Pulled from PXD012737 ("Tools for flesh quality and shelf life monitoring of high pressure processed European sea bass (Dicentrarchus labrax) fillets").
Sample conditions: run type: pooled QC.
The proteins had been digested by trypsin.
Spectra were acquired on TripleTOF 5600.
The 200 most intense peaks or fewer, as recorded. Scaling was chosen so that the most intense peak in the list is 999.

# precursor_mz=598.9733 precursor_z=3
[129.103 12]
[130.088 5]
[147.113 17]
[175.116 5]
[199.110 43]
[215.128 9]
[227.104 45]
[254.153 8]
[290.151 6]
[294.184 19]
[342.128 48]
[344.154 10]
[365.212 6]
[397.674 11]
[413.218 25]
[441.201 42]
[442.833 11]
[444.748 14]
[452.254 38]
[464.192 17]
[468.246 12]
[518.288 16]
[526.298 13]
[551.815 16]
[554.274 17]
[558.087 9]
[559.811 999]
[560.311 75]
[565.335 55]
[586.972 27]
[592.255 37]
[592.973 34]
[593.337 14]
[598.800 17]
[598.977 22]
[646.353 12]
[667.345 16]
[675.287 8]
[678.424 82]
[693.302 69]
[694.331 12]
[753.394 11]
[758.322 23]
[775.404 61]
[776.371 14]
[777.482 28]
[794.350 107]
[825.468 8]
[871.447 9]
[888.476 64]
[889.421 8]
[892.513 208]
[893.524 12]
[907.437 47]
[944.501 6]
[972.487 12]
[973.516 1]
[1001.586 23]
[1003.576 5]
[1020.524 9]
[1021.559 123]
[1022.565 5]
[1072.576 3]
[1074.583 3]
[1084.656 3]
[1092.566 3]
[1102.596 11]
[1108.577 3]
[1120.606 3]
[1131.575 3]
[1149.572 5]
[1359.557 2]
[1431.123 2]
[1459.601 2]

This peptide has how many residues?
A total of 14 residues.

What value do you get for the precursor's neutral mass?
1793.898 Da, calculated as (m/z − 1.00728) × 3.

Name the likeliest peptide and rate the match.
KEFLQELLTTQC(pam)DR (very high)

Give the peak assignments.
mz,ion
290.15,y2
397.67,y6++
444.75,b7++
464.19,y3
518.29,b4
551.82,b9++
592.26,y4
592.97,parent-H2O+++
593.34,b10-H2O++
598.98,parent+++
646.35,b5
675.29,y5-H2O
693.30,y5
753.39,b12++
775.40,b6
794.35,y6
871.45,b7-NH3
888.48,b7
889.42,y7-H2O
907.44,y7
1001.59,b8
1020.52,y8
1102.60,b9
1149.57,y9

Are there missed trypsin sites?
It contains 1, located after K1.

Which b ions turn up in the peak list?
b4, b5, b6, b7, b8, b9 and b12.

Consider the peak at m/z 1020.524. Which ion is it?
Assignment for m/z 1020.524: y8, i.e. the last 8 residues (LLTTQCDR), charge 1+.